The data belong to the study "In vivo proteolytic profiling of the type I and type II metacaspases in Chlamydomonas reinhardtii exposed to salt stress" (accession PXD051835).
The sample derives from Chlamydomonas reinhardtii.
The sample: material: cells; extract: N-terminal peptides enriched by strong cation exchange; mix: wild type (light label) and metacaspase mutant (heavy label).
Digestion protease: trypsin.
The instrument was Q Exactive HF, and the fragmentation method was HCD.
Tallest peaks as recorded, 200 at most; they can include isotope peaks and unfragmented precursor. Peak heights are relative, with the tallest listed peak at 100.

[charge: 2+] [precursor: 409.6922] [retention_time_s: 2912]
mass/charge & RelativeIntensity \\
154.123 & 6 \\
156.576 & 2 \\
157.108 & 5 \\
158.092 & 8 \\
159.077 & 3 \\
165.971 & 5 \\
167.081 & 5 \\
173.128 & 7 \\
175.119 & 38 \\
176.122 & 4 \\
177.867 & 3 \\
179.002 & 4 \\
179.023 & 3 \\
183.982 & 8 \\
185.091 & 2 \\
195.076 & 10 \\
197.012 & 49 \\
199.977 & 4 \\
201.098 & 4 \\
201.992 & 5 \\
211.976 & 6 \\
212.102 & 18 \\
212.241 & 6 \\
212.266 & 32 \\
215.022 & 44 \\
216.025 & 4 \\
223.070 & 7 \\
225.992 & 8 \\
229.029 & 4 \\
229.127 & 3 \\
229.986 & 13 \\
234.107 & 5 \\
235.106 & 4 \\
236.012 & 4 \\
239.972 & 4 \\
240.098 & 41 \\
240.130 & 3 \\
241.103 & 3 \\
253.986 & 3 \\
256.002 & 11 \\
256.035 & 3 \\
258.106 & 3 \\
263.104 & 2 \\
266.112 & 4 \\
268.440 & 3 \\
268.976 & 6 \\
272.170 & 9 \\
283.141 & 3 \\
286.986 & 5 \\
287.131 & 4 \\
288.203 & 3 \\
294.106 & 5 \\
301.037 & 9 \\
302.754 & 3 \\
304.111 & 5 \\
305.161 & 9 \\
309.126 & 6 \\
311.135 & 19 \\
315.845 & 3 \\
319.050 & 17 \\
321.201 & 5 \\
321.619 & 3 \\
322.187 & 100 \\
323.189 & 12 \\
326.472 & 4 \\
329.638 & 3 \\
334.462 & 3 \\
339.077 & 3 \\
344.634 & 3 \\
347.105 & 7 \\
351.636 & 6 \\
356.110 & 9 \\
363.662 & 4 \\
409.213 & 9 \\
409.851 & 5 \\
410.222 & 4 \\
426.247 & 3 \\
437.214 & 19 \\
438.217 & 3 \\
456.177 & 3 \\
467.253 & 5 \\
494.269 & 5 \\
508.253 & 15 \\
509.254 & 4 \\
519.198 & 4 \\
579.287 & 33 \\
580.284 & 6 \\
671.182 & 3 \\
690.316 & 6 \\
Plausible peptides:
#1 [-17.0265]-QQAADFR	99%
Molecular formula: C35H51N11O12 | Backbone bonds with an ion: 5 of 6 | Species: Chlamydomonas reinhardtii | Stretches of unproven order: Q1-Q2
Annotated peaks: 157.11 is y1-H2O, 158.09 is y1-NH3, 175.12 is y1, 176.12 is y1+i, 212.10 is a2, 223.07 is b2-NH3, 235.11 is int(DF-CO), 240.10 is b2, 241.10 is b2+i, 258.11 is int(AAD), 263.10 is int(DF), 283.14 is a3, 294.11 is b3-NH3, 305.16 is y2-NH3, 311.14 is b3, 322.19 is y2, 323.19 is y2+i, 437.21 is y3, 438.22 is y3+i, 508.25 is y4, 509.25 is y4+i, 579.29 is y5, 690.32 is y6-NH3